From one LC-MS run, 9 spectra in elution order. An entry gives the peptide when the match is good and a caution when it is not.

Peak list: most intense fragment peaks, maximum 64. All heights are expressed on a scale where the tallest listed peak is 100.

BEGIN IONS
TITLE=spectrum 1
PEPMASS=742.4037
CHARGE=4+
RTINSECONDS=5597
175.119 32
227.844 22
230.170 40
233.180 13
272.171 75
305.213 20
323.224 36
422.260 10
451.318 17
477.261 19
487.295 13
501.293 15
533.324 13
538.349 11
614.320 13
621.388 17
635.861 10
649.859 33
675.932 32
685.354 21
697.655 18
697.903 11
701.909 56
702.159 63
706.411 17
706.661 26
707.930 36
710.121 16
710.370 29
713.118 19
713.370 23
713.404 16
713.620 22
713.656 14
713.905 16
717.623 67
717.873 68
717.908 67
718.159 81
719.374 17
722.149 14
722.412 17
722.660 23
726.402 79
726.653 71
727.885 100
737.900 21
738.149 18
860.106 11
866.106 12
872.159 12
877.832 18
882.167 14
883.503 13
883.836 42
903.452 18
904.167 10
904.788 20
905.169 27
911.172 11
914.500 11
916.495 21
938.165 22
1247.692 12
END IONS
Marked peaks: 451.318 is y1 +K(tmtpro) | 538.349 is y2 +S | 707.930 is y7 2+ | 422.260 is b4 2+ | 501.293 is b6 2+ +SA | 649.859 is b9 2+ +PAE | 621.388 is y3-CH4SO | 675.932 is y7-CH4SO 2+ | 727.885 is b11-H3PO4 2+ | 717.908 is p-H3PO4 4+ | 726.402 is p-CH4SO 4+ | 737.900 is p-H2O 4+ | 738.149 is p-NH3 4+ | 305.213 is intact tag | 718.159 is p-H3PO4 4+ M+1 | 726.653 is p-CH4SO 4+ M+1
Suggested sequence: (tmtpro)-RRPESAPAESS(ph)PSK(tmtpro)IM(ox)SK(tmtpro)
Certainty: 90%

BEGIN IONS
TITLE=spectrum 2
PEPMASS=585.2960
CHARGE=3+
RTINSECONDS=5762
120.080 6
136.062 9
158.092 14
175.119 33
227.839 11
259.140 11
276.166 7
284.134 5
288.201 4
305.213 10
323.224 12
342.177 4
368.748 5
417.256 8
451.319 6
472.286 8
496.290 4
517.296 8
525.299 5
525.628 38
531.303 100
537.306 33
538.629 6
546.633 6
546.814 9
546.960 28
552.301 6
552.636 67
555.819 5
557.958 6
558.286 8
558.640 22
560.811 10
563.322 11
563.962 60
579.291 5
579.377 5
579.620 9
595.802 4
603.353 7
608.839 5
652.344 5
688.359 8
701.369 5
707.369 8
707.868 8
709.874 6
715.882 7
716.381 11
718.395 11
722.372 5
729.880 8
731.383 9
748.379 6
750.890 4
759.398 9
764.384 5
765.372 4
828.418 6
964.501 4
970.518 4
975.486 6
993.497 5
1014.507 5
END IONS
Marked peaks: 175.119 is y1 +R | 276.166 is y2 +T | 158.092 is y1-NH3 | 259.140 is y2-NH3 | 472.286 is y4-CH4SO | 688.359 is y6-CH4SO | 759.398 is y7-CH4SO | 417.256 is b4-H3PO4 2+ | 496.290 is b6-H3PO4 2+ | 560.811 is b7-H3PO4 2+ | 552.636 is p-H3PO4 3+ | 563.962 is p-CH4SO 3+ | 579.291 is p-H2O 3+ | 579.620 is p-NH3 3+ | 120.080 is imm. F | 305.213 is intact tag
Suggested sequence: (tmtpro)-RRFS(ph)ASELM(ox)TR
Certainty: 85%
Lower-ranked matches: (tmtpro)-RRFSAS(ph)ELM(ox)TR, 15%

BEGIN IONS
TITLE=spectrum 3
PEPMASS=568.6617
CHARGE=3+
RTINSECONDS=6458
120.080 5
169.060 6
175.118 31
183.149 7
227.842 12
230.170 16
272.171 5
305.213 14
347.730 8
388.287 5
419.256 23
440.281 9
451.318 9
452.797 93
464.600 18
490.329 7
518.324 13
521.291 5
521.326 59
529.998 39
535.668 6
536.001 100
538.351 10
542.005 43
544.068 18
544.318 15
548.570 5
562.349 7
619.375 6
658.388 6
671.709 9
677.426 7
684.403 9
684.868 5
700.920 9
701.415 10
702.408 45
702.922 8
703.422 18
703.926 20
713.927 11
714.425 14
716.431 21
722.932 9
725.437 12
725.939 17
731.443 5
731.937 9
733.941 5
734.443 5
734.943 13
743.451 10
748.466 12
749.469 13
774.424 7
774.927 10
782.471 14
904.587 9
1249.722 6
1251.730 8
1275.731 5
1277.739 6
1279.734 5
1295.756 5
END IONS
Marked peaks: 175.118 is y1 +R | 347.730 is y3 2+ +SK(tmtpro) | 904.587 is y5 +PI | 452.797 is y5 2+ | 419.256 is b1 +(tmtpro)-N | 518.324 is b2 +V | 619.375 is b3 +T | 677.426 is y3-NH3 | 702.408 is b4-H3PO4 | 490.329 is a2 | 536.001 is p-H3PO4 3+ | 305.213 is intact tag
Suggested sequence: (tmtpro)-NVTT(ph)PISK(tmtpro)R
Certainty: 98%

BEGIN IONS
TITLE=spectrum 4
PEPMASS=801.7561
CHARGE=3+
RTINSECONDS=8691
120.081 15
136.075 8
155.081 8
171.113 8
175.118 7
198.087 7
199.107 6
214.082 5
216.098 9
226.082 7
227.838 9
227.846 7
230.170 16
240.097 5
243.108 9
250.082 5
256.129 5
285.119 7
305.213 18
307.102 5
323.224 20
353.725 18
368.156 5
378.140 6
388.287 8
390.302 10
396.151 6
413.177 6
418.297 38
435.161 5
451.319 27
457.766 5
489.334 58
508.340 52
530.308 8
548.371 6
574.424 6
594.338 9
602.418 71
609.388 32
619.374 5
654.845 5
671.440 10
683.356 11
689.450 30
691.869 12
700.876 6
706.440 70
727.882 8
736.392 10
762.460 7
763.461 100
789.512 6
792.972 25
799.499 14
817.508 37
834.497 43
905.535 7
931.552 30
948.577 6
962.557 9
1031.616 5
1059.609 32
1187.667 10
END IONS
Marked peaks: 451.319 is y1 +K(tmtpro) | 508.340 is y2 +G | 609.388 is y3 +T | 706.440 is y4 +P | 353.725 is y4 2+ | 763.461 is y5 +G | 834.497 is y6 +A | 905.535 is y7 +A | 962.557 is y8 +G | 418.297 is b1 +(tmtpro)-L | 489.334 is b2 +A | 602.418 is b3 +L | 689.450 is b4 +S | 817.508 is b5 +Q | 931.552 is b6 +N | 1059.609 is b7 +Q | 1187.667 is b8 +Q | 671.440 is b4-H2O | 799.499 is b5-H2O | 390.302 is a1 | 574.424 is a3 | 789.512 is a5 | 1031.616 is a7 | 155.081 is GP internal | 171.113 is PT-CO internal | 198.087 is SQ-H2O internal | 199.107 is PT internal | 216.098 is SQ internal | 243.108 is QN internal | 256.129 is GPT internal | 305.213 is intact tag
Suggested sequence: (tmtpro)-LALSQNQQSS(ph)GAAGPTGK(tmtpro)
Certainty: 50%
Lower-ranked matches: (tmtpro)-LALSQNQQS(ph)SGAAGPTGK(tmtpro), 45%

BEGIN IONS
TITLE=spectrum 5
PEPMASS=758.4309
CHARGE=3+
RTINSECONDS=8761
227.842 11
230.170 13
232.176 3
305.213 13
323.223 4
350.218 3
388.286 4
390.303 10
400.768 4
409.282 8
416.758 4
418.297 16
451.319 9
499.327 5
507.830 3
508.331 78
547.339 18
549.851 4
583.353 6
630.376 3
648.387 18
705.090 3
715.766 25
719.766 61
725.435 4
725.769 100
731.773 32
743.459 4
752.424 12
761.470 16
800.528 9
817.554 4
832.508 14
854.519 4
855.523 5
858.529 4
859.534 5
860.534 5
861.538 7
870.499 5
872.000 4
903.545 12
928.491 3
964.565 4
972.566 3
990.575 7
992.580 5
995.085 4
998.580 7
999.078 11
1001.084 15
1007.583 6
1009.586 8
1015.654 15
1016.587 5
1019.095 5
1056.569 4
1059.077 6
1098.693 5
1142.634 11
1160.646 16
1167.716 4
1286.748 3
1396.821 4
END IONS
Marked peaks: 451.319 is y1 +K(tmtpro) | 817.554 is y4 +PIR | 409.282 is y4 2+ | 1015.654 is y6 +PT | 508.331 is y6 2+ | 928.491 is y14 2+ | 418.297 is b1 +(tmtpro)-I | 547.339 is b2 +E | 648.387 is b3 +T | 761.470 is b4 +I | 832.508 is b5 +A | 903.545 is b6 +A | 990.575 is b7 +S | 800.528 is y4-NH3 | 400.768 is y4-NH3 2+ | 499.327 is y6-H2O 2+ | 1098.693 is y7-H3PO4 | 549.851 is y7-H3PO4 2+ | 630.376 is b3-H2O | 743.459 is b4-H2O | 972.566 is b7-H2O | 1160.646 is b9-H3PO4 | 390.303 is a1 | 725.769 is p-H3PO4 3+ | 752.424 is p-H2O 3+ | 305.213 is intact tag
Suggested sequence: (tmtpro)-IETIAASST(ph)PTPIRK(tmtpro)
Certainty: 98%

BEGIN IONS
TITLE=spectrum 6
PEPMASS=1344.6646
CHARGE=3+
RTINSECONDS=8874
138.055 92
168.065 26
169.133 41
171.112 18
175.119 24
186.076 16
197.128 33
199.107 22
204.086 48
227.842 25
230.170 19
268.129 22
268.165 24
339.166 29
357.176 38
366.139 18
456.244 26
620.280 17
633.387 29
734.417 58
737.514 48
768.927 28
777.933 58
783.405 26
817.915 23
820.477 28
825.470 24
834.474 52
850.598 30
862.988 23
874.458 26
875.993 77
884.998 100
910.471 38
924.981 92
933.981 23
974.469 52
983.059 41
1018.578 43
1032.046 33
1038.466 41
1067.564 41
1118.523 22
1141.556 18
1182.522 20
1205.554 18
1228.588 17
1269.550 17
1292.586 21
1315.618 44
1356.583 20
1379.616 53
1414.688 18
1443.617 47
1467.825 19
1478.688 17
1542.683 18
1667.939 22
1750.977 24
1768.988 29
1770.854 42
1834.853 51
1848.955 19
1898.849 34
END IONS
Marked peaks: 175.119 is y1 +R | 1038.466 is y9 | 1182.522 is y11 +GS | 1269.550 is y12 +S | 1356.583 is y13 +S | 1443.617 is y14 +S | 1542.683 is y15 +V | 1898.849 is y19 | 737.514 is b1 +(tmtpro)-K(tmtpro) | 850.598 is b2 +L | 783.405 is b9 2+ | 933.981 is b12 2+ +SIT | 1032.046 is b14 2+ +PV | 1067.564 is b15 2+ +A | 620.280 is y5-CH4SO | 974.469 is y9-CH4SO | 1118.523 is y11-CH4SO | 1205.554 is y12-CH4SO | 1292.586 is y13-CH4SO | 1379.616 is y14-CH4SO | 1478.688 is y15-CH4SO | 1834.853 is y19-CH4SO | 633.387 is b7-H3PO4 2+ | 1467.825 is b9-H3PO4 | 734.417 is b9-H3PO4 2+ | 777.933 is b10-H3PO4 2+ | 817.915 is b10-H2O 2+ | 1667.939 is b11-H3PO4 | 834.474 is b11-H3PO4 2+ | 874.458 is b11-H2O 2+ | 1768.988 is b12-H3PO4 | 1848.955 is b12-H2O | 884.998 is b12-H3PO4 2+ | 924.981 is b12-H2O 2+ | 983.059 is b14-H3PO4 2+ | 1018.578 is b15-H3PO4 2+ | 169.133 is PV-CO internal | 171.112 is VA internal | 197.128 is PV internal | 199.107 is TP internal | 268.165 is PVA internal | 357.176 is APTS internal | 456.244 is PTSAV internal
Suggested sequence: (tmtpro)-K(tmtpro)LSTTGS(ph)SDSITPVAPTSAVSSSGSPASVM(ox)TNM(ox)R
Certainty: 40%
Lower-ranked matches: (tmtpro)-K(tmtpro)LS(ph)TTGSSDSITPVAPTSAVSSSGSPASVM(ox)TNM(ox)R, 20%; (tmtpro)-K(tmtpro)LSTT(ph)GSSDSITPVAPTSAVSSSGSPASVM(ox)TNM(ox)R, 15%; (tmtpro)-K(tmtpro)LST(ph)TGSSDSITPVAPTSAVSSSGSPASVM(ox)TNM(ox)R, 15%; something unlisted, 10%

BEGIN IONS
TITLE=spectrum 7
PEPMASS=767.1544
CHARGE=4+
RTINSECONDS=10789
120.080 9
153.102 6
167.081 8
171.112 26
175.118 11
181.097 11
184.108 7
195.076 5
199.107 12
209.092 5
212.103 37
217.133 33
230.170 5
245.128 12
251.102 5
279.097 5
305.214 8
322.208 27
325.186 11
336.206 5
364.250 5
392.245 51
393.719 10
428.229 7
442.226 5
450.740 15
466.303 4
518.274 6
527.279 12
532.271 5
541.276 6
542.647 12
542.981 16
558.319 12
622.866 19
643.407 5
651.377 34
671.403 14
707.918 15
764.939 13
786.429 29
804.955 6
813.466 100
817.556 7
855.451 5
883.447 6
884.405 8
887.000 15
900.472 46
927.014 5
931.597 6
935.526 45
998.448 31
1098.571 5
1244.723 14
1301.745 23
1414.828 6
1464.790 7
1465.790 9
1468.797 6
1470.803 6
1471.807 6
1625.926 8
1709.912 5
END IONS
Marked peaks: 175.118 is y1 +R | 817.556 is y4 +PLK(tmtpro) | 931.597 is y5 +N | 466.303 is y5 2+ | 1244.723 is y8 +PSE | 622.866 is y8 2+ | 1301.745 is y9 +G | 651.377 is y9 2+ | 1414.828 is y10 +L | 707.918 is y10 2+ | 764.939 is y11 2+ +N | 1625.926 is y12 +P | 813.466 is y12 2+ | 542.647 is y12 3+ | 887.000 is y13 2+ +F | 935.526 is y14 2+ +P | 392.245 is b1 +(tmtpro)-S | 884.405 is b5 | 998.448 is b6 +N | 804.955 is y12-NH3 2+ | 927.014 is y14-NH3 2+ | 558.319 is b3-H3PO4 | 671.403 is b4-H3PO4 | 786.429 is b5-H3PO4 | 900.472 is b6-H3PO4 | 1098.571 is b8-H3PO4 | 364.250 is a1 | 171.112 is LG internal | 181.097 is PT-H2O internal | 184.108 is NP-CO internal | 199.107 is PT internal | 212.103 is NP internal | 217.133 is PF-CO internal | 245.128 is PF internal | 325.186 is PNL internal | 120.080 is imm. F | 305.214 is intact tag | 542.981 is y12 3+ M+1
Suggested sequence: (tmtpro)-SPS(ph)LDNPTPFPNLGPSENPLK(tmtpro)R
Certainty: 95%

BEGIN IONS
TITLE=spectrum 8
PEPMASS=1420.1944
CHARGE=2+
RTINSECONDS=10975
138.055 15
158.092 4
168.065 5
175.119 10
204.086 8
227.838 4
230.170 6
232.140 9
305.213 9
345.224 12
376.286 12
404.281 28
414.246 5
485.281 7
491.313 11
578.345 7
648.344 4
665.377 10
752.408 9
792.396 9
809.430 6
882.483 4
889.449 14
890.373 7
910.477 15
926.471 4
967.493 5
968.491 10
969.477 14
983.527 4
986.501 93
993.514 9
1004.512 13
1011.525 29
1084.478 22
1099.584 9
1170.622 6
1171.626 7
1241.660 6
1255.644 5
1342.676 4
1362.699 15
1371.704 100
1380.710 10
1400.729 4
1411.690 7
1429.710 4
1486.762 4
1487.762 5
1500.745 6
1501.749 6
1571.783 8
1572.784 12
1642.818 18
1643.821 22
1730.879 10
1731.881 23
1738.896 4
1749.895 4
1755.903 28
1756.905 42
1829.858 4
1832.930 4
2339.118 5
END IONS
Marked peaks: 175.119 is y1 +R | 232.140 is y2 +G | 345.224 is y3 +L | 890.373 is y8 | 1084.478 is y10 +PP | 404.281 is b1 +(tmtpro)-V | 491.313 is b2 +S | 578.345 is b3 +S | 665.377 is b4 +S | 752.408 is b5 +S | 809.430 is b6 +G | 910.477 is b7 +T | 1011.525 is b8 +T | 1255.644 is b10 +PF | 1342.676 is b11 +S | 1429.710 is b12 +S | 1500.745 is b13 +A | 1571.783 is b14 +A | 1642.818 is b15 +A | 1755.903 is b16 +L | 158.092 is y1-NH3 | 414.246 is y4-H3PO4 | 485.281 is y5-H3PO4 | 648.344 is y6-H3PO4 | 792.396 is y8-H3PO4 | 889.449 is y9-H3PO4 | 986.501 is y10-H3PO4 | 1099.584 is y11-H3PO4 | 1170.622 is y12-H3PO4 | 1241.660 is y13-H3PO4 | 1486.762 is y16-H3PO4 | 1730.879 is y18-H3PO4 | 993.514 is b8-H2O | 376.286 is a1 | 882.483 is a7 | 983.527 is a8 | 1411.690 is p-NH3 2+ | 305.213 is intact tag | 1171.626 is y12-H3PO4 M+1 | 1487.762 is y16-H3PO4 M+1 | 1501.749 is b13 M+1 | 1572.784 is b14 M+1 | 1643.821 is b15 M+1 | 1756.905 is b16 M+1
Suggested sequence: (tmtpro)-VSSSSGTTPFSSAAALPPGSYAS(ph)LGR
Certainty: 99%

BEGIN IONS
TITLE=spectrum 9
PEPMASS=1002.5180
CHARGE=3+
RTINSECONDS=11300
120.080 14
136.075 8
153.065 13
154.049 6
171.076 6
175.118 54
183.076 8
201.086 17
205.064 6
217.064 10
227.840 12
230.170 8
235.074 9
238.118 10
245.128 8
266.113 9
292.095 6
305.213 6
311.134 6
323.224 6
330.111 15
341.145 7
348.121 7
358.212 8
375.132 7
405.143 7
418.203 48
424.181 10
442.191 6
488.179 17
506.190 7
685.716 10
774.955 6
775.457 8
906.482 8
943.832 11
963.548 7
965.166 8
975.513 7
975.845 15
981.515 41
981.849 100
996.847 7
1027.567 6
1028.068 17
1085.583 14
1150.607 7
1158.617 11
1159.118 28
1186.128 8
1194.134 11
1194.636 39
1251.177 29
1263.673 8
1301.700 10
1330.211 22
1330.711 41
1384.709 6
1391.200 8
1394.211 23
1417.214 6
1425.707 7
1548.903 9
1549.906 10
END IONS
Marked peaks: 175.118 is y1 +R | 418.203 is y3 +QD | 1548.903 is y10 | 774.955 is y10 2+ | 1027.567 is y14 2+ | 1158.617 is y16 2+ +FD | 1194.134 is y17 2+ +A | 201.086 is b2 +(ac)-AS | 348.121 is b3 +M(ox) | 405.143 is b4 +G | 506.190 is b5 +T | 1394.211 is y21-H2O 2+ | 183.076 is b2-H2O | 330.111 is b3-H2O | 341.145 is b4-CH4SO | 442.191 is b5-CH4SO | 488.179 is b5-H2O | 996.847 is p-NH3 3+ | 292.095 is SM(ox)G internal | 358.212 is PFL internal | 120.080 is imm. F | 136.075 is imm. Y | 305.213 is intact tag | 775.457 is y10 2+ M+1 | 1159.118 is y16 2+ M+1 | 1549.906 is y10 M+1
Suggested sequence: (ac)-ASM(ox)GTLAFDEYGRPFLIIK(tmtpro)DQDR
Certainty: 90%

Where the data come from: The sample was taken from Homo sapiens. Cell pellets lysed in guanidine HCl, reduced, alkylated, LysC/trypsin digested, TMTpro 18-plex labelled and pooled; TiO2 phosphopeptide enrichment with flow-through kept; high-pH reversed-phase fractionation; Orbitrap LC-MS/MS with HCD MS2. Experimental condition: method: TMTpro 18-plex, Orbitrap HCD MS2. Enzymatic digestion was performed using trypsin. Fragmentation technique: HCD.